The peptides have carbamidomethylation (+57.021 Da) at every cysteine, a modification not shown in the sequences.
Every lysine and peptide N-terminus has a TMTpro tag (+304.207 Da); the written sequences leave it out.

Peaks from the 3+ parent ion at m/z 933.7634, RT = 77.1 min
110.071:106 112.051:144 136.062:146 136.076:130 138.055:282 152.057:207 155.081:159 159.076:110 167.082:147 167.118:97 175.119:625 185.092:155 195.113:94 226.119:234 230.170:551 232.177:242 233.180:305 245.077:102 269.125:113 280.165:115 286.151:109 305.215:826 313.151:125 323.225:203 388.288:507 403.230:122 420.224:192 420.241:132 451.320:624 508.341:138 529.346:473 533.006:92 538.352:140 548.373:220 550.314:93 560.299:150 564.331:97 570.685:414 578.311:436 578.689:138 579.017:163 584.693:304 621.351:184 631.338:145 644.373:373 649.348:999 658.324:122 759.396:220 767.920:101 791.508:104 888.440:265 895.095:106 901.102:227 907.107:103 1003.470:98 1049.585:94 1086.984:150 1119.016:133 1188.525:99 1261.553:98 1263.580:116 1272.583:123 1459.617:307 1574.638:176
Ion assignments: 175.119 is y1, 529.346 is y4, 644.373 is y5, 759.396 is y6, 888.440 is y7, 1003.470 is y8, 1261.553 is y10, 564.331 is b5^2+, 286.151 is y2-NH3, 1459.617 is y12-H3PO4, 1574.638 is y13-H3PO4, 1086.984 is b14-H3PO4^2+, 901.102 is p-H3PO4^3+, 305.215 is tag ion
Candidate: KTSSDDES(ph)EEDEDDLLQR
Estimated confidence: almost certain
Runners-up: n/a
Modified residues: phosphorylation on S8
Chemical formula: C98[13C]14H182N25[15N]4O51P
Theoretical neutral mass: 2798.2628 Da
Precursor mass error: +2.0 ppm
Backbone bonds with an ion: 8 of 17
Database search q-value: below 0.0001
Protein match: U3 small nucleolar RNA-associated protein 18 homolog (UTP18, Q9Y5J1)
Organism: Homo sapiens
Neutral mass: 2798.268 Da
Order not shown by the fragments: K1-D5, D6-S8, L15-Q17

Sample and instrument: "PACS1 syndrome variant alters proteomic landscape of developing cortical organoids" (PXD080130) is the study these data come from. The sample originates from Homo sapiens. Experimental condition: material: cortical organoids. enzyme=trypsin. Spectra from Orbitrap Fusion Lumos, fragmentation method HCD.